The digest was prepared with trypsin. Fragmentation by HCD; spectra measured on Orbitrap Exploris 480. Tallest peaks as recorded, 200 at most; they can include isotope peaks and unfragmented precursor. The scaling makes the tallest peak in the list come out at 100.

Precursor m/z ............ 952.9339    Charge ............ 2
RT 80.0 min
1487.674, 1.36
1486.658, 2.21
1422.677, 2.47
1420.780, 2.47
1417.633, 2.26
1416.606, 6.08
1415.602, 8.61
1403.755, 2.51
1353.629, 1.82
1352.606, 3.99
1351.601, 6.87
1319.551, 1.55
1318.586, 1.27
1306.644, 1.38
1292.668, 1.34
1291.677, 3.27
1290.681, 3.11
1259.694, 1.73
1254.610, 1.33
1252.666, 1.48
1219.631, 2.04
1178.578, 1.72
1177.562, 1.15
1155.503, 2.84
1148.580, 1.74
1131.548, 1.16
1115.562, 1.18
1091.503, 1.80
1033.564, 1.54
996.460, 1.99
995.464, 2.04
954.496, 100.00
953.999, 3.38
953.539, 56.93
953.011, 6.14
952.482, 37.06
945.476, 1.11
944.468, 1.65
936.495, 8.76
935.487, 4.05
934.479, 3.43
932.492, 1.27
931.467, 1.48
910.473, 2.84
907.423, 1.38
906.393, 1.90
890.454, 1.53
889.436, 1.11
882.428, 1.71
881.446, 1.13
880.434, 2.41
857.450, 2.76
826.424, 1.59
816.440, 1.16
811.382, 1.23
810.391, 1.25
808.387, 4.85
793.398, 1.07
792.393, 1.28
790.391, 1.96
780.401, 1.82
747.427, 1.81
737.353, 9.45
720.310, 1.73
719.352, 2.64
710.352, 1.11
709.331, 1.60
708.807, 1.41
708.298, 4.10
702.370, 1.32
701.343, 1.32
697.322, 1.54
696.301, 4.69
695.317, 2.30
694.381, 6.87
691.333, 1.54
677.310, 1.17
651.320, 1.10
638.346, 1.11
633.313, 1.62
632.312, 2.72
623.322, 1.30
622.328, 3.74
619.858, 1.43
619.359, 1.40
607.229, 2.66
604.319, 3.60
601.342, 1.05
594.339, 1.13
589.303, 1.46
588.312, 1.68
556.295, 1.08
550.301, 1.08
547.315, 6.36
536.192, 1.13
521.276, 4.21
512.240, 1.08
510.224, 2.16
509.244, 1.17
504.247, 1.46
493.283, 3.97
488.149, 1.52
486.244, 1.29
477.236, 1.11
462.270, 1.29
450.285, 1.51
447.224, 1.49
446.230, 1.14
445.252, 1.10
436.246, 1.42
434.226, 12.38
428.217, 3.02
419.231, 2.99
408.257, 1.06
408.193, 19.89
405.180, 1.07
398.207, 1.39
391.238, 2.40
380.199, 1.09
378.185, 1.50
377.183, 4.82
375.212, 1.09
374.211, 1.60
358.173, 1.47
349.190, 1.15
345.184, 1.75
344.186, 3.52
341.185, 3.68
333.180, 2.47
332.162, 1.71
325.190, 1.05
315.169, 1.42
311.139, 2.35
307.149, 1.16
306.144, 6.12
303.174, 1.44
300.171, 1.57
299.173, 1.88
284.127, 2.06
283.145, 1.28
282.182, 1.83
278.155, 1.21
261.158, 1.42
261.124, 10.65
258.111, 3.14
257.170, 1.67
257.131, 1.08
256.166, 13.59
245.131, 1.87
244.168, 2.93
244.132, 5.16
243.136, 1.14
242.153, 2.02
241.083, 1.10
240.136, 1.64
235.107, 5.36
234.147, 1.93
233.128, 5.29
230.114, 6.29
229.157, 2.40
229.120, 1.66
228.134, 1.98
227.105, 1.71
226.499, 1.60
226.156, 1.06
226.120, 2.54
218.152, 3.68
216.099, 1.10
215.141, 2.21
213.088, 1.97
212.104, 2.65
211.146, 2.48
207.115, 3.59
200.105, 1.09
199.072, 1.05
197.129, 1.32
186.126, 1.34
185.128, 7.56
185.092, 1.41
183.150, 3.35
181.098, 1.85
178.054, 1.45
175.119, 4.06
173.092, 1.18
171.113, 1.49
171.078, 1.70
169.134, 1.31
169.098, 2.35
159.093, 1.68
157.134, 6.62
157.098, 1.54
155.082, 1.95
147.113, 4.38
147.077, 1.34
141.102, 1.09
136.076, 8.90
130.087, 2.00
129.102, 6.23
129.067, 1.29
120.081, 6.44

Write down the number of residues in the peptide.
16 residues in total.

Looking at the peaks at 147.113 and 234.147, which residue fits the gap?
Between the peaks lies a gap of 87.034, matching serine (S), for which the residue mass is 87.032.

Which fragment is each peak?
y1 +K	147.113
y2 +S	234.147
y4 +M(ox)E	510.224
y5 +W	696.301
y7 +AI	880.434
y8 +D	995.464
y9 +C(cam)	1155.503
y11 +PY	1415.602
y11 2+	708.298
y12 +A	1486.658
b2 +AI	185.128
b3 +A	256.166
b4 +Y	419.231
y1-H2O	129.102
y1-NH3	130.087
y3-H2O	345.184
y11-CH4SO	1351.601
a2	157.134
a4	391.238
internal-AYA	306.144
internal-YAP	332.162
immonium Y	136.076
immonium W	159.093
b3 M+1	257.170
internal-AYA M+1	307.149
y11 2+ M+1	708.807
y8 M+1	996.460
y11-CH4SO M+1	1352.606
y11 M+1	1416.606

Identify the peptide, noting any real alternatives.
  AIAYAPYC(cam)DAIWM(ox)ESK (0.99)

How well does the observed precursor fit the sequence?
Theoretical m/z 952.9315; mass error +2.5 ppm.

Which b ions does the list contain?
b2, b3 and b4.